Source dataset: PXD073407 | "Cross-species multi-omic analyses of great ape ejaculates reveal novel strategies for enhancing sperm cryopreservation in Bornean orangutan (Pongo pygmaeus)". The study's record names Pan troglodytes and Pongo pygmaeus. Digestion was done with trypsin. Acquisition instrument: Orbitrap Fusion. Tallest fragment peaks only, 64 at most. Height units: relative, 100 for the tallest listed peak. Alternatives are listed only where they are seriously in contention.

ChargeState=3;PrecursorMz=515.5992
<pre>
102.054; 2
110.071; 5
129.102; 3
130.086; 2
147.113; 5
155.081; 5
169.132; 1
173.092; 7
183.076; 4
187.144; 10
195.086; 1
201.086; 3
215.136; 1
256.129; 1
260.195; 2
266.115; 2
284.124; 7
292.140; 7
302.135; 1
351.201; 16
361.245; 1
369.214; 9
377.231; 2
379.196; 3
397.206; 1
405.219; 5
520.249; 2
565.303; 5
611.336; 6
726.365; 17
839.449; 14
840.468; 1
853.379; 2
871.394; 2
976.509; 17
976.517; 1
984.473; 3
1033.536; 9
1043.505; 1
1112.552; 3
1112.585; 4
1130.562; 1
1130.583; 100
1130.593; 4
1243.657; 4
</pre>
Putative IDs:
* EATIPGHLN(deam)SYTIK (prob. 0.99)
PTMs: deamidation on N9
Elemental formula: C69H109N17O23
Explained intensity: 78%
Residues whose order the peaks leave open: E1-A2, S10-Y11
Fragment matches: y1 (147.11); y2 (260.20); y3 (361.25); y5 (611.34); y6 (726.37); y7 (839.45); y8 (976.51); y9 (1033.54); y10 (1130.58); y11 (1243.66); b2 (201.09); b3 (302.14); y1-H2O (129.10); y1-NH3 (130.09); y10-H2O (1112.59); b2-H2O (183.08); b3-H2O (284.12); b4-H2O (397.21); a1 (102.05); a2 (173.09); internal-PG (155.08); internal-GH (195.09); internal-PGH (292.14); internal-TIPG (369.21); internal-PGHLN(deam) (520.25); imm(H) (110.07)